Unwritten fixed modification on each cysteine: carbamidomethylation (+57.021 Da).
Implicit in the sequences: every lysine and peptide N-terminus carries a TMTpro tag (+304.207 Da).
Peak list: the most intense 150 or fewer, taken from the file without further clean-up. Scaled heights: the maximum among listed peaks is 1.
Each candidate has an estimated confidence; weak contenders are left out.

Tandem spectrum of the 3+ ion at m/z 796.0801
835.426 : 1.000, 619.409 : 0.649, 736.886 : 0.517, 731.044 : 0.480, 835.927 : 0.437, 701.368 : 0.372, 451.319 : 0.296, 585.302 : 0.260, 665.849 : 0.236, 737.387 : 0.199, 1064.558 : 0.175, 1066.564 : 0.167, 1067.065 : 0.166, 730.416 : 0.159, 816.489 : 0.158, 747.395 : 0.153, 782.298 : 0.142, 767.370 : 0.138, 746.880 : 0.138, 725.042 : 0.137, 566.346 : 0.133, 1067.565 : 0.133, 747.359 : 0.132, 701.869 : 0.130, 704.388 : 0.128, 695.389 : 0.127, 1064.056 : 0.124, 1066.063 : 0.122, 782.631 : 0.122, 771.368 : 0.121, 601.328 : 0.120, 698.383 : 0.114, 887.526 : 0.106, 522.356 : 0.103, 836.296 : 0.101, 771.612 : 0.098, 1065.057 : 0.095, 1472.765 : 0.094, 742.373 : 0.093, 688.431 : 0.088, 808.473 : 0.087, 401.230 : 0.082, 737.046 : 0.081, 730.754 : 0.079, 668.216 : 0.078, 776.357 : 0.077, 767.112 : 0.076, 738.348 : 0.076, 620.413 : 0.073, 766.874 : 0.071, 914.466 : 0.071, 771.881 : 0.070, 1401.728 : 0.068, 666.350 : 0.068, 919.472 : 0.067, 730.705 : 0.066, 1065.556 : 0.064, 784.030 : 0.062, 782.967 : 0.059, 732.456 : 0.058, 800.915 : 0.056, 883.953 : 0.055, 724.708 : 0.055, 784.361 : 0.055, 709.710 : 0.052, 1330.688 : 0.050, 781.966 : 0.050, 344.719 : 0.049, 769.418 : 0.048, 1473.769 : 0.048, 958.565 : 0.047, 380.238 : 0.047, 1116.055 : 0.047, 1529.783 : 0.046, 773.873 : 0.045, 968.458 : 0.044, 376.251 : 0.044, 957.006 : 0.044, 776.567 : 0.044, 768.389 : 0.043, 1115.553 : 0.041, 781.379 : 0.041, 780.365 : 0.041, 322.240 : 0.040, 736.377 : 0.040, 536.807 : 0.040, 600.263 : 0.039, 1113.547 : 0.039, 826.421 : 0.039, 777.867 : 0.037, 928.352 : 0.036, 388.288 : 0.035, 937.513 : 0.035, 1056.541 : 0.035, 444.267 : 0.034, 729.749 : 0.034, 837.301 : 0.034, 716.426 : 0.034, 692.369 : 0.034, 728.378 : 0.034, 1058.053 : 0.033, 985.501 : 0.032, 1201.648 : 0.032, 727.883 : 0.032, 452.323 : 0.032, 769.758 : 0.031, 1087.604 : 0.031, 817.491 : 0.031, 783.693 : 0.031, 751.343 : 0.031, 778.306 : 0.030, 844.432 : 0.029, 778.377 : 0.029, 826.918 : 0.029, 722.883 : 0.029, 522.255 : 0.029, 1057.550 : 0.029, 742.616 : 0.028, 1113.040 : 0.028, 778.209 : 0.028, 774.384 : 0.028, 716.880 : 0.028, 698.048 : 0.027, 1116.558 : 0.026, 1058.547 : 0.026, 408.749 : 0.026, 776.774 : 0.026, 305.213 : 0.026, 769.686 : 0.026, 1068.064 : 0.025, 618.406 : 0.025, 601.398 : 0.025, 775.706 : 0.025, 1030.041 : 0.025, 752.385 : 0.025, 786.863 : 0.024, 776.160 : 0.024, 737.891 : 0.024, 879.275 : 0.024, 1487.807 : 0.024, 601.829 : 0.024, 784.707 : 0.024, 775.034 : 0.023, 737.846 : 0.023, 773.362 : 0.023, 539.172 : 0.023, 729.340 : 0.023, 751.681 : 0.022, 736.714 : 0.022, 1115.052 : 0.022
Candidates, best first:
1. APRGDVTAEEAAGAS[Phospho]PAK (very strong)
Mods: phosphorylation on S15 | Share of listed intensity explained: 47% | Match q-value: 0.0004 | Species: Mus musculus | Neutral mass: 2385.218 Da | Stretches of unproven order: P2-D5, V6-A8
Marked peaks: 451.319 [y1 +K], 522.356 [y2 +A], 619.409 [y3 +P], 914.466 [y6 +GAS[Phospho]], 985.501 [y7 +A], 1056.541 [y8 +A], 376.251 [b1 +A], 401.230 [b5^2], 536.807 [b8^2 +VTA], 1201.648 [b9 +E], 601.328 [b9^2], 1330.688 [b10 +E], 665.849 [b10^2], 1401.728 [b11 +A], 701.368 [b11^2], 1472.765 [b12 +A], 736.886 [b12^2], 1529.783 [b13 +G], 800.915 [b14^2 +A], 968.458 [b17^2 +S[Phospho]PA], 601.398 [y3-18], 688.431 [y4-98], 344.719 [y4-98^2], 380.238 [y5-98^2], 816.489 [y6-98], 408.749 [y6-98^2], 887.526 [y7-98], 444.267 [y7-98^2], 958.565 [y8-98], 1087.604 [y9-98], 1487.807 [y13-98], 957.006 [y17-98^2], 727.883 [b12-18^2], 728.378 [b12-17^2], 835.426 [b15-98^2], 883.953 [b16-98^2], 919.472 [b17-98^2], 305.213 [whole tag], 452.323 [y1 isotope], 601.829 [b9^2 isotope], 620.413 [y3 isotope], 666.350 [b10^2 isotope], 701.869 [b11^2 isotope], 737.387 [b12^2 isotope], 737.891 [b12^2 2nd isotope], 817.491 [y6-98 isotope], 835.927 [b15-98^2 isotope], 1057.550 [y8 isotope], 1058.547 [y8 2nd isotope], 1473.769 [b12 isotope]

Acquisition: The sample was obtained from Mus musculus. Sample conditions: material: bone marrow-derived macrophages. The digestion used trypsin. Instrument used: Orbitrap Eclipse. Fragmentation used: CID.